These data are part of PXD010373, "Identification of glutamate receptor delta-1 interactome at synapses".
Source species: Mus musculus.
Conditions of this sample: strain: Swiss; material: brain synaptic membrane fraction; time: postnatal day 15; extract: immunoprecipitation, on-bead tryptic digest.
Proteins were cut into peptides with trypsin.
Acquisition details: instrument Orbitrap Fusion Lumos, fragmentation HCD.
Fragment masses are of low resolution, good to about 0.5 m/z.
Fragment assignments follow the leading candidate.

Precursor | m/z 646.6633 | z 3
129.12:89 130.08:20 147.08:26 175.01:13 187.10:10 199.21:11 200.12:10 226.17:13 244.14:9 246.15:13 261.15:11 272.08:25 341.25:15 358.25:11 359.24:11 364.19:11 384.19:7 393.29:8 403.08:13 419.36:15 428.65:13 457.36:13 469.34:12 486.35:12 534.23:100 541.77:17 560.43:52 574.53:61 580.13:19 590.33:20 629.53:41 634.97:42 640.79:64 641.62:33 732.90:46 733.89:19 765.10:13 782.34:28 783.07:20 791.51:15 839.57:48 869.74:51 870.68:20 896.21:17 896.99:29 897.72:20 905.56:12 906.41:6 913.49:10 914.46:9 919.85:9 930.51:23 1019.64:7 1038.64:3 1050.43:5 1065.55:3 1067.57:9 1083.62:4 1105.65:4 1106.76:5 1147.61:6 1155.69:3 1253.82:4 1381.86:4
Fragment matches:
mz,ion
147.08,y1 +K
261.15,y2 +N
791.51,y7
541.77,y10++ +GPH
905.56,y16++
129.12,b2 +GA
393.29,b7++
913.49,b9 +AG
457.36,b9++
1147.61,b11 +PH
574.53,b11++
732.90,b14++ +FVA
782.34,b15++ +V
839.57,b16++ +N
560.43,b16+++
244.14,y2-NH3
358.25,y3-NH3
1065.55,y10-NH3
640.79,precursor-H2O+++
Peptide call: GATDRHFAGPHFVAVNNK
Conf.: confident
Modifications: none; Intensity explained: 41%; Bonds covered: 9 of 17; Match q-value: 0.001; Protein's organism: Mus musculus; Order not shown by the fragments: G1-A2, T3-F7, P10-H11, F12-A14